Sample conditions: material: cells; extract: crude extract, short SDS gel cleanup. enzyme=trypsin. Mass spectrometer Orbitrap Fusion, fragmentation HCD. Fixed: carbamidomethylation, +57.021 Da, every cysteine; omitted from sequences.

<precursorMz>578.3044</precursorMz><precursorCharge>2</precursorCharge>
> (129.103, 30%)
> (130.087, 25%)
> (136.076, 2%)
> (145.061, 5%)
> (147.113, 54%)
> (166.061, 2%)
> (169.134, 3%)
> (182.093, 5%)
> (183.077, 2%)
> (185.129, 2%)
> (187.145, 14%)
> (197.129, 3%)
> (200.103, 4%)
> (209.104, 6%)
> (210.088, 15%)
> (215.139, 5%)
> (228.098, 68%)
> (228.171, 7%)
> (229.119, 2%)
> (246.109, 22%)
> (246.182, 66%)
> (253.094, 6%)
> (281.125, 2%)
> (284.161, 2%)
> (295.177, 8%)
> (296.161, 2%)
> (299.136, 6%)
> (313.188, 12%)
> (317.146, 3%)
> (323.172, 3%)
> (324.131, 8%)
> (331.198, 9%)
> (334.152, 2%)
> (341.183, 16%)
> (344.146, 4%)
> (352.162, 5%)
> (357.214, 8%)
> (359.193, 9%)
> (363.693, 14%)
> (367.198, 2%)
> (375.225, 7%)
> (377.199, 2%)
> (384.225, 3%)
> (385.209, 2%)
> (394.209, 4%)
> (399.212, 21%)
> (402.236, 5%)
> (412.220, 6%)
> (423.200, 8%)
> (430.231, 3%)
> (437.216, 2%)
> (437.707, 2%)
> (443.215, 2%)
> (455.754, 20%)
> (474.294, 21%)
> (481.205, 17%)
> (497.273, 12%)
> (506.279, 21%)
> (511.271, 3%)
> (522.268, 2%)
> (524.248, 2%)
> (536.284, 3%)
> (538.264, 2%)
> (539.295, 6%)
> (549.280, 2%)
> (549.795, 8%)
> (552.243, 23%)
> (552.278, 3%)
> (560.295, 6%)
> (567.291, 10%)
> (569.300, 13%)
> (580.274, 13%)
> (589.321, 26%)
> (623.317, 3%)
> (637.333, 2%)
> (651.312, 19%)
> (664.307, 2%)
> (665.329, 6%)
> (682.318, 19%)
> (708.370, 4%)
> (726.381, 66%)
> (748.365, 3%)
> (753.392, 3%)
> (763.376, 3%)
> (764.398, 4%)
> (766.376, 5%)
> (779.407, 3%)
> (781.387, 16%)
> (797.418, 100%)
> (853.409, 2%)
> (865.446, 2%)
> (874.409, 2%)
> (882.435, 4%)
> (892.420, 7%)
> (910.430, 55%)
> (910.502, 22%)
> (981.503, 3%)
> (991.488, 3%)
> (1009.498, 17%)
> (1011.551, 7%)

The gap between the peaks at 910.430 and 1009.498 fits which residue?
gap=99.068; residue=valine (V); residue mass=99.068

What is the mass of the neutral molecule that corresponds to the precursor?
Mass (neutral) 1154.594 Da, computed as (m/z − 1.00728) × 2.

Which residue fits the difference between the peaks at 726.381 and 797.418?
The distance between the peaks is 71.037, which fits the residue mass of alanine (A), 71.037.

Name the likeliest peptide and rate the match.
1) GSTIAHDVEVK (prob. 99%)

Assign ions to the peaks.
- 129.103: y1-H2O
- 130.087: y1-NH3
- 145.061: b2
- 147.113: y1
- 185.129: internal-IA
- 187.145: internal-TI-CO
- 197.129: internal-TI-H2O
- 209.104: internal-AH
- 215.139: internal-TI
- 228.098: b3-H2O
- 228.171: y2-H2O
- 229.119: internal-VE
- 246.109: b3
- 246.182: y2
- 253.094: internal-HD
- 324.131: internal-AHD
- 331.198: a4
- 341.183: b4-H2O
- 344.146: internal-DVE
- 352.162: internal-HDV
- 357.214: y3-H2O
- 359.193: b4
- 363.693: y6++
- 375.225: y3
- 399.212: y7++
- 402.236: a5
- 412.220: b5-H2O
- 423.200: internal-AHDV
- 430.231: b5
- 437.216: internal-IAHD
- 443.215: internal-DVEV
- 455.754: y8++
- 474.294: y4
- 481.205: internal-HDVE
- 497.273: y9-H2O++
- 506.279: y9++
- 539.295: a6
- 549.280: b6-H2O
- 549.795: y10++
- 567.291: b6
- 569.300: precursor-H2O++
- 589.321: y5
- 664.307: b7-H2O
- 682.318: b7
- 708.370: y6-H2O
- 726.381: y6
- 753.392: a8
- 763.376: b8-H2O
- 779.407: y7-H2O
- 781.387: b8
- 797.418: y7
- 882.435: a9
- 892.420: b9-H2O
- 910.430: b9
- 910.502: y8
- 981.503: a10
- 991.488: b10-H2O
- 1009.498: b10
- 1011.551: y9

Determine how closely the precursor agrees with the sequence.
The deviation from the calculated m/z of 578.3039 is +0.9 ppm.

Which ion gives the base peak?
mz=797.418; ion=y7; description=the last 7 residues (AHDVEVK), charge 1+